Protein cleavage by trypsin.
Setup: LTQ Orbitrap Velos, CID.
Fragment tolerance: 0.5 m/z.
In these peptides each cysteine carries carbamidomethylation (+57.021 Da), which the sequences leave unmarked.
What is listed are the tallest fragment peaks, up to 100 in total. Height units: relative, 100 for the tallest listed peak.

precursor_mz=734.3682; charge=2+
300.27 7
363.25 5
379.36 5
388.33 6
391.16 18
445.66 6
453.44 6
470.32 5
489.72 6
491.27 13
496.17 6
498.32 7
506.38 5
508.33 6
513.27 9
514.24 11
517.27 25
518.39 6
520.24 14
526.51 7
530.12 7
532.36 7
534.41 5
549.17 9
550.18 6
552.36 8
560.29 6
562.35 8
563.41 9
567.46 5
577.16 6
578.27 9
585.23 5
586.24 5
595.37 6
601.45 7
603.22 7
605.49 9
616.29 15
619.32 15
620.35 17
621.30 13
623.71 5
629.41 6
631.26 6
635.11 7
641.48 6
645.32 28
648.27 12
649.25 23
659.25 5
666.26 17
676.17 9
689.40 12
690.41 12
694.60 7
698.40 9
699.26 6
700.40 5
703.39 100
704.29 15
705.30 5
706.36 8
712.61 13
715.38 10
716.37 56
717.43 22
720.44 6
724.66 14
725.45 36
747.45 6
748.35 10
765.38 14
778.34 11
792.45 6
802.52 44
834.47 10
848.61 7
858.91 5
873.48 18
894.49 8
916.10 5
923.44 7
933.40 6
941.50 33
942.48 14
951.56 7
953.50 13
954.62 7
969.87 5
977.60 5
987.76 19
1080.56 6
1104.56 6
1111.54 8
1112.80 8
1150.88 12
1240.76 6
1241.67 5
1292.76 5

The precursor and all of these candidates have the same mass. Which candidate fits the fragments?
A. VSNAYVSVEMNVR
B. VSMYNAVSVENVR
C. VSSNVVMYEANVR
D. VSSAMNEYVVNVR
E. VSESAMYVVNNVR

Chosen: B (VSMYNAVSVENVR).

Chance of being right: 0.99
Assigned peaks:
388.33: y3+
517.27: y4+
518.39: y4+ 13C
577.16: b5-H2O+
578.27: b5-NH3+
595.37: b5+
616.29: y5+
648.27: b6-H2O+
649.25: b6-NH3+
666.26: b6+
703.39: y6+
704.29: y6+ 13C
725.45: precursor-H2O++
747.45: b7-H2O+
748.35: b7-NH3+
765.38: b7+
802.52: y7+
834.47: b8-H2O+
873.48: y8+
923.44: a9+
933.40: b9-H2O+
951.56: b9+
1080.56: b10+